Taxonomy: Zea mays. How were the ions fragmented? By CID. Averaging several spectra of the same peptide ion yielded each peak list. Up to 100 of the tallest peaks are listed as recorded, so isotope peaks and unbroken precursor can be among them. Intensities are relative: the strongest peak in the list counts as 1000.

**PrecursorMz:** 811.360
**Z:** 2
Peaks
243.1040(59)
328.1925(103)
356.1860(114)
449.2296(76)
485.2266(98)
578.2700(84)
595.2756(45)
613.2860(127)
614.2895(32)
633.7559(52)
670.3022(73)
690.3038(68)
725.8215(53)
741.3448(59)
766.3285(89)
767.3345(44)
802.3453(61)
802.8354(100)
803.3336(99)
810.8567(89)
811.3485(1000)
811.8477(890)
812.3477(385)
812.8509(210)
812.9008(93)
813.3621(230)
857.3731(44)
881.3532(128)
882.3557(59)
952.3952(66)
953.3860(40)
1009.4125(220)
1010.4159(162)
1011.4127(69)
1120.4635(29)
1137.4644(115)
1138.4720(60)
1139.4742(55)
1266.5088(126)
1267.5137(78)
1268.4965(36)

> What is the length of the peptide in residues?
18 amino acid residues.

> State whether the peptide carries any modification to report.
No.

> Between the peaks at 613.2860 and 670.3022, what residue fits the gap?
A gap of 57.0162 fits glycine (G), residue mass 57.0215.

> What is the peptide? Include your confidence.
GGGAIEQGADGMEGSASK, near certain, 99%

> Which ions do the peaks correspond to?
b4 243.10
a5 328.19
b5 356.19
y5 449.23
b6 485.23
y6 578.27
b7-H2O 595.28
b7 613.29
b7 isotope 614.29
y13++ 633.76
b8 670.30
y14++ 690.30
y15++ 725.82
b9 741.34
y8 766.33
y8 isotope 767.33
parent-H2O++ 802.35
parent-NH3++ 802.84
parent-NH3++ isotope 803.33
parent++ 811.35
parent++ isotope 811.85
parent++ 2nd isotope 812.35
parent++ 3rd isotope 812.85
y9 881.35
y9 isotope 882.36
y10 952.40
y10 isotope 953.39
y11 1009.41
y11 isotope 1010.42
y11 2nd isotope 1011.41
y12-NH3 1120.46
y12 1137.46
y12 isotope 1138.47
y12 2nd isotope 1139.47
y13 1266.51
y13 isotope 1267.51
y13 2nd isotope 1268.50

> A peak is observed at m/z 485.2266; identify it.
The peak at m/z 485.2266 is b6: the first 6 residues (GGGAIE), charge 1+.

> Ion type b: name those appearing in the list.
b4, b5, b6, b7, b8 and b9.